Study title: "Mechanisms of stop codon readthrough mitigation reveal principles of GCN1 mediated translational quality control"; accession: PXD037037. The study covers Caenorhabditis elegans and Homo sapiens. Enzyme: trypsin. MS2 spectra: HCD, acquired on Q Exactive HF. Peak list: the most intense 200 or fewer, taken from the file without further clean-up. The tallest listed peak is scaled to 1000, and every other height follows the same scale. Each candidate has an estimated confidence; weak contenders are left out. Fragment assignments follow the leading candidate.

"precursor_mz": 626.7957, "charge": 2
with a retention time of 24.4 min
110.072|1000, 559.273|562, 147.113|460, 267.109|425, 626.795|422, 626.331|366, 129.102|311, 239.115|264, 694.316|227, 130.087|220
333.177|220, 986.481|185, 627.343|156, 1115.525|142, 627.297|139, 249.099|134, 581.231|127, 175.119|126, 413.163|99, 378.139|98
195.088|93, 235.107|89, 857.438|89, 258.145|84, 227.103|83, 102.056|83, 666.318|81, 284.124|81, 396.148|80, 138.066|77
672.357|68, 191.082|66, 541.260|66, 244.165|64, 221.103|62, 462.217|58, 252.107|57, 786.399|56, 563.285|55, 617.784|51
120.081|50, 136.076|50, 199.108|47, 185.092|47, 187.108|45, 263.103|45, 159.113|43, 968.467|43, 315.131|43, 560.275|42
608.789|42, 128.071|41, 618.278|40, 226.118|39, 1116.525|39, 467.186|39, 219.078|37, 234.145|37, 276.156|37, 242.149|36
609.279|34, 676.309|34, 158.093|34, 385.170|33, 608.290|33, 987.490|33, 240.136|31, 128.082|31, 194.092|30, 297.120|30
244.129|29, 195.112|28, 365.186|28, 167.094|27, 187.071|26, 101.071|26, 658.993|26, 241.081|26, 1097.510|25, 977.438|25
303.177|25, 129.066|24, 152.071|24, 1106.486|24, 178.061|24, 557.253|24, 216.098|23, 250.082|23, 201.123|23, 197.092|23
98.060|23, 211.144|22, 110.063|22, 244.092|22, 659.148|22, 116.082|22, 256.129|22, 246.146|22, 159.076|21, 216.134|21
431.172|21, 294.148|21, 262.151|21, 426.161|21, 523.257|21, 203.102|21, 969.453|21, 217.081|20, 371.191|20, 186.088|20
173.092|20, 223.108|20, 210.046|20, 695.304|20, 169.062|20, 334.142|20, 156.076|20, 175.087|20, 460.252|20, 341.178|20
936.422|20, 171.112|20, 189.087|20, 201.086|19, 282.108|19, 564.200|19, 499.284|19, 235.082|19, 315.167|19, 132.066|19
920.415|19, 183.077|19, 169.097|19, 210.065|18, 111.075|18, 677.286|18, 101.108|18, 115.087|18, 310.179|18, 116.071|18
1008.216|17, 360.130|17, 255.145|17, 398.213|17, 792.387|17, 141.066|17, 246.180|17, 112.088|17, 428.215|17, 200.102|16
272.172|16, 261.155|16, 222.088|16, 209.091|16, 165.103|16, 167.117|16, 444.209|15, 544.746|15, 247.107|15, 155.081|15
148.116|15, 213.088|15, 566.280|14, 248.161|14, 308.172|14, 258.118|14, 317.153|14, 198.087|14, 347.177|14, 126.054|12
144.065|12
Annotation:
imm(K): 101.108
imm(E): 102.056
imm(H): 110.072
imm(H) isotope: 111.075
y1-H2O+: 129.102
y1-NH3+: 130.087
y1+: 147.113
y1+ isotope: 148.116
AN-CO internal: 158.093
EG-CO internal: 159.076
EG-H2O internal: 169.062
EA-CO internal: 173.092
EA-H2O internal: 183.077
AN internal: 186.088
EG internal: 187.071
PE-CO internal: 199.108
EA internal: 201.086
PE-H2O internal: 209.091
LP internal: 211.144
PE internal: 227.103
a2+: 239.115
b2-H2O+: 249.099
y2-H2O+: 258.145
b2+: 267.109
y2+: 276.156
PEG internal: 284.124
EAN-H2O internal: 297.120
EAN internal: 315.131
y3-H2O+: 315.167
y3+: 333.177
b3-H2O+: 378.139
b3+: 396.148
EANL internal: 428.215
y4-H2O+: 444.209
y4+: 462.217
b4+: 467.186
y5-H2O+: 541.260
y5+: 559.273
y5+ isotope: 560.275
b5-NH3+: 564.200
b5+: 581.231
precursor-H2O++: 617.784
precursor-NH3++: 618.278
precursor++: 626.795
precursor++ isotope: 627.297
a6+: 666.318
y6+: 672.357
b6-H2O+: 676.309
b6-NH3+: 677.286
b6+: 694.316
y7+: 786.399
y8+: 857.438
b8+: 920.415
y9-H2O+: 968.467
y9-NH3+: 969.453
b9+: 977.438
y9+: 986.481
y9+ isotope: 987.490
y10-H2O+: 1097.510
b10+: 1106.486
y10+: 1115.525
y10+ isotope: 1116.525
Potential peptides: {"HEEANLPEGEK": "99%"}
Chemical formula: C52H81N15O21
Mass error: +3.0 ppm
Explained intensity: 65%
Bond coverage: 10 of 10
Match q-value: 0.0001
Organism: Caenorhabditis elegans
Measured neutral mass: 1251.577 Da
Residues the ladder does not order: none